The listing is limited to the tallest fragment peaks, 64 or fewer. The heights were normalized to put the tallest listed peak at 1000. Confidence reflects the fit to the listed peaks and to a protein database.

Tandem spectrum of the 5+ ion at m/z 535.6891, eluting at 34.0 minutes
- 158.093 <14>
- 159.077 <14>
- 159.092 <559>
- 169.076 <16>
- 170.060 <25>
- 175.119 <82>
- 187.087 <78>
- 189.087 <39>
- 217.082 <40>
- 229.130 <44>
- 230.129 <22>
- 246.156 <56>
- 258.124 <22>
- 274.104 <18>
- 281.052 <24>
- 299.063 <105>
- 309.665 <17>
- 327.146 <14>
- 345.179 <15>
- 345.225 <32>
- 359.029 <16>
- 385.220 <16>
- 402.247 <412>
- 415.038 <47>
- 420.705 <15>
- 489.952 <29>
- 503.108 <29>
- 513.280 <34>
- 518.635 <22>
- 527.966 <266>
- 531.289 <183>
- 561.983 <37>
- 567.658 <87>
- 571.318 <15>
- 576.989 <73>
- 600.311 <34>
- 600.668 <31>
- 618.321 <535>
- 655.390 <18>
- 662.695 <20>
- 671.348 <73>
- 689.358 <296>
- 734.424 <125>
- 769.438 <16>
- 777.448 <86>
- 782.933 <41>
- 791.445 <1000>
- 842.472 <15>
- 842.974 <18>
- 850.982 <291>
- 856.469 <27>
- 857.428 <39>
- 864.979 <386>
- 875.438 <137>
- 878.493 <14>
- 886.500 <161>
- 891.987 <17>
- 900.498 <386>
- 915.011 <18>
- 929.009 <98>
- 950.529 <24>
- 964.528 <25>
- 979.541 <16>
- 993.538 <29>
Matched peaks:
y1-NH3 158.093
internal TG 159.077
imm. W 159.092
y1 175.119
internal SE-CO 189.087
internal SE 217.082
y2-NH3 229.130
internal AW-CO 230.129
y2 246.156
internal AW 258.124
internal SEG 274.104
y6^2+ 309.665
y7^2+ 345.179
y3 345.225
y4-NH3 385.220
y4 402.247
b14^3+ 489.952
y5-H2O 513.280
b15^3+ 527.966
y5 531.289
b6 571.318
b16^3+ 576.989
y6-H2O 600.311
b17^3+ 600.668
y6 618.321
b12^2+ 655.390
b18^3+ 662.695
y7-H2O 671.348
y7 689.358
b14^2+ 734.424
b15-NH3^2+ 782.933
b15^2+ 791.445
b16-NH3^2+ 856.469
y8-H2O 857.428
b16^2+ 864.979
y8 875.438
b17-NH3^2+ 891.987
b17^2+ 900.498
b18^2+ 993.538
Peptide call: GGNTKLRALRLETGNFAWASEGVAR (prob. 0.99)
Modified residues: none; Elemental formula: C116H188N38O35; Calculated mass: 2673.4099 Da; Share of listed intensity explained: 80%; Bond coverage: 13 of 24; Protein: Small ribosomal subunit protein eS8 (RpS8, Q8MLY8); Observed mass: 2673.409 Da

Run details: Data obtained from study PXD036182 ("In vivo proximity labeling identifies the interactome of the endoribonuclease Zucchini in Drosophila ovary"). Biological source: Drosophila melanogaster. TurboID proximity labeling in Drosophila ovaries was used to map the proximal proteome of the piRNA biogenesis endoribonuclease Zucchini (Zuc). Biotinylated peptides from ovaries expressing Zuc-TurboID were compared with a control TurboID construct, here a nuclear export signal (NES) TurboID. Conditions of this sample: material: ovary; genotype: transgenic Zucchini-TurboID; treatment: bait: Zucchini-TurboID; extract: streptavidin-enriched biotinylated peptides. Digestion was done with trypsin. Fragmentation by HCD; spectra measured on Orbitrap Eclipse.